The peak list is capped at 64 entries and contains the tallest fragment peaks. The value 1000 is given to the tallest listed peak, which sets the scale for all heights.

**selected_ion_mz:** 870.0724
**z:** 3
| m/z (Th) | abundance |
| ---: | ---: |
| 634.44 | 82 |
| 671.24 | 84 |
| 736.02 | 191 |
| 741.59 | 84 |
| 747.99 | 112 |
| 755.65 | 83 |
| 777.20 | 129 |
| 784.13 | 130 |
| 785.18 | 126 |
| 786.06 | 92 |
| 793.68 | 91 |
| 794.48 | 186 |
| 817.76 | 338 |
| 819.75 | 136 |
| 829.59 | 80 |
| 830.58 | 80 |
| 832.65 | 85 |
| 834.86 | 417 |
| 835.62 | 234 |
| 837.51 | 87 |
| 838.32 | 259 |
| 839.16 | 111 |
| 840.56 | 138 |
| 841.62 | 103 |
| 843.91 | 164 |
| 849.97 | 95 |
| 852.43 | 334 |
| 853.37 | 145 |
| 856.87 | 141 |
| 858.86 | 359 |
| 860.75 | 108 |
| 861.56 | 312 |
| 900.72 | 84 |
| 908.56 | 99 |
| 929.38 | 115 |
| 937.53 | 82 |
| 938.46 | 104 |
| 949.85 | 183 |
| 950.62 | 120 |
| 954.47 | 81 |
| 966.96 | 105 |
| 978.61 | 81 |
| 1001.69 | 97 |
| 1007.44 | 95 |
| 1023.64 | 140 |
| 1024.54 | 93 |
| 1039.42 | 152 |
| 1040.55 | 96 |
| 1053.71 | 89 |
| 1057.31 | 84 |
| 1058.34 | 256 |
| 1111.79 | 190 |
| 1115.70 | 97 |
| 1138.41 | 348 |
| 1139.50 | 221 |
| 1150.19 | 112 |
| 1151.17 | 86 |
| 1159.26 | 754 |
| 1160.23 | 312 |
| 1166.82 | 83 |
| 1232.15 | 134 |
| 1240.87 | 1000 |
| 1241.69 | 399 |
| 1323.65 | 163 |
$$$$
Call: KYSDTDVTEVFGKDNDEYDVLR, very strong, 99%
PTMs: none | Molecular formula: C113H170N28O43 | Explained intensity: 38% | Cleavages seen: 13 of 21 | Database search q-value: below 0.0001 | Order taken from the database: D6-V7, V10-F11, G12-K13, N15-D16, E17-D19, V20-R22
Matched peaks: 736.02 y12++ or b13++, 793.68 b14++, 794.48 y6+, 849.97 y14++, 900.72 y15++, 1007.44 y17++, 1023.64 y8+, 1024.54 y8+ 13C, 1039.42 b9+, 1040.55 b9+ 13C, 1058.34 y18++, 1111.79 b19++, 1115.70 y19++, 1138.41 y9+, 1139.50 y9+ 13C, 1159.26 y20++, 1240.87 y21++, 1323.65 y11+

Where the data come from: The sample was taken from Magallana gigas. The protease used was trypsin. MS2 resolution: low (0.5 m/z tolerance).